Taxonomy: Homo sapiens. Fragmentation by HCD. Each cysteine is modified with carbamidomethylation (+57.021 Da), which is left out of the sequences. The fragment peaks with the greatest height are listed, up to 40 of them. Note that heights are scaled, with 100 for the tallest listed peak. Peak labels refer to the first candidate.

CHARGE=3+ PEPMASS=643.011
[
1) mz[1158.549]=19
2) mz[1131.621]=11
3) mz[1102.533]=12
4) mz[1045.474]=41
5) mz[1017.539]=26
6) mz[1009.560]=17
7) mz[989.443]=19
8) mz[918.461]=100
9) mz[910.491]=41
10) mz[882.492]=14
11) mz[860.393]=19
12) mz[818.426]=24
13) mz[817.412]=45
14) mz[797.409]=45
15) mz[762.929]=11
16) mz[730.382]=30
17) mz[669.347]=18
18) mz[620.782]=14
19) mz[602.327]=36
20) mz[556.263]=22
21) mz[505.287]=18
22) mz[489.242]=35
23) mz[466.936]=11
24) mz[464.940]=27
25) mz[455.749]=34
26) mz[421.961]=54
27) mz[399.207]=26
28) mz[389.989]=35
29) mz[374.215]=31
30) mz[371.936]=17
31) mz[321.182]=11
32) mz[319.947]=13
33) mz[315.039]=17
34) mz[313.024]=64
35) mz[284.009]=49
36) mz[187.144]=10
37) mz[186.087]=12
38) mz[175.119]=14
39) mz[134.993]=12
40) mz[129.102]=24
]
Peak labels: 175.119 y1+; 374.215 y3+; 489.242 y4+; 602.327 y5+; 730.382 y6+; 817.412 y7+; 918.461 y8+; 1017.539 y9+; 556.263 b5+; 669.347 b6+; 797.409 b7+; 399.207 b7++; 910.491 b8+; 455.749 b8++; 1009.560 b9+; 505.287 b9++; 882.492 a8+
Possible sequences:
  GRPMNIQLVTSQIDAQR [confident, 99%]
Modified residues: none
Elemental formula: C80H139N27O26S
Neutral mass: 1926.011 Da